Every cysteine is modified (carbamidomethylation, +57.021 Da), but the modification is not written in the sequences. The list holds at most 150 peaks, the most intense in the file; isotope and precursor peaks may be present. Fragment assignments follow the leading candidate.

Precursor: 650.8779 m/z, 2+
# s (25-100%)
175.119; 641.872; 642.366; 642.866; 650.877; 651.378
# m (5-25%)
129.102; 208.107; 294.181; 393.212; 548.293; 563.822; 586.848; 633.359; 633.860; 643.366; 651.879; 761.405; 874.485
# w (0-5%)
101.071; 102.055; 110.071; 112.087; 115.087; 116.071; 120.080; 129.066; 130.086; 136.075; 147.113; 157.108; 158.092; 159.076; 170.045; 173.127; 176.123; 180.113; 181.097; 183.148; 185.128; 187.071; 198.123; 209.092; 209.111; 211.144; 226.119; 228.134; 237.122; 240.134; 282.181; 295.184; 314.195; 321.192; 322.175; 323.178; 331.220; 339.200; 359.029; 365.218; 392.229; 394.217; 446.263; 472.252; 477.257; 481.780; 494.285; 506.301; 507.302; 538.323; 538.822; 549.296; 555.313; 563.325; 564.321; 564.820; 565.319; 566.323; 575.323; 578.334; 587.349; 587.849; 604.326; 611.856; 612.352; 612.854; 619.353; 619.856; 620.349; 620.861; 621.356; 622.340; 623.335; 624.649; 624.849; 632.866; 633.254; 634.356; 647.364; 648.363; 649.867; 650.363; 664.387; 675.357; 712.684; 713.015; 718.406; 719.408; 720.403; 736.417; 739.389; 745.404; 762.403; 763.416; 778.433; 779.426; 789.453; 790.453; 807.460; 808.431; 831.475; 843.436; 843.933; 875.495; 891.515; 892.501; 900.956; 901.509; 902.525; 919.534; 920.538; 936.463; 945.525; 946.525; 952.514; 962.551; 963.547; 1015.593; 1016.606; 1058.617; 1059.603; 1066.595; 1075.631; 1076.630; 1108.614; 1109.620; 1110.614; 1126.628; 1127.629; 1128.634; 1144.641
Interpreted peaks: y(1) = 175.119, y(2) = 331.220, y(3) = 494.285, y(5) = 664.387, y(6) = 778.433, y(7) = 891.515, y(7)^2 = 446.263, y(8) = 962.551, y(8)^2 = 481.780, y(9) = 1075.631, y(9)^2 = 538.323, y(10)^2 = 586.848, b(2) = 226.119, b(3) = 339.200, b(10) = 1126.628, b(10)^2 = 563.822, y(1)-H2O = 157.108, y(1)-NH3 = 158.092, y(2)-NH3 = 314.195, y(3)-NH3 = 477.257, y(4)-NH3 = 548.293, y(5)-NH3 = 647.364, y(6)-NH3 = 761.405, y(7)-NH3 = 874.485, y(8)-NH3 = 945.525, y(9)-NH3 = 1058.617, y(10)-NH3^2 = 578.334, b(2)-H2O = 208.107, b(2)-NH3 = 209.092, b(3)-H2O = 321.192, b(3)-NH3 = 322.175, b(4)-H2O = 392.229, b(4)-NH3 = 393.212, b(5)-NH3 = 506.301, b(6)-H2O = 619.353, b(7)-NH3 = 719.408, b(10)-NH3 = 1109.620, b(10)-NH3^2 = 555.313, a(1) = 101.071, a(2) = 198.123, parent-H2O^2 = 641.872, parent-NH3^2 = 642.366, parent^2 = 650.877, int. PL-CO = 183.148, int. LA = 185.128, int. PL = 211.144, int. LN = 228.134, int. PLA = 282.181, imm R-NH3 = 112.087, imm Y = 136.075, y(1) isotope = 176.123, b(2)-H2O isotope = 209.111, b(3)-NH3 isotope = 323.178, b(4)-NH3 isotope = 394.217, b(5)-NH3 isotope = 507.302, y(9)^2 isotope = 538.822, y(4)-NH3 isotope = 549.296, b(10)^2 isotope = 564.321, b(10)^2 2nd isotope = 564.820, y(10)^2 isotope = 587.349, y(10)^2 2nd isotope = 587.849, parent-NH3^2 isotope = 642.866, parent-NH3^2 2nd isotope = 643.366, y(5)-NH3 isotope = 648.363, parent^2 isotope = 651.378, parent^2 2nd isotope = 651.879, y(6)-NH3 isotope = 762.403, y(7)-NH3 isotope = 875.495, y(8)-NH3 isotope = 946.525, y(8) isotope = 963.547, y(9) isotope = 1076.630, b(10)-NH3 isotope = 1110.614
Call: QPLALNVAYRR
Est. probability: 0.99
Alternatives: none in contention
Modified residues: none
Calculated monoisotopic mass: 1299.7412 Da
Precursor mass error: +0.1 ppm
Cleavages seen: 9 of 10
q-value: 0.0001
Protein: Interleukin enhancer-binding factor 2 (ILF2, Q12905)
Observed mass: 1299.741 Da

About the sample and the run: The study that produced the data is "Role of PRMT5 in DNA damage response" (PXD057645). Species of origin: Homo sapiens. Protease for the digest: trypsin. Instrument and fragmentation method: Orbitrap Exploris 240, HCD.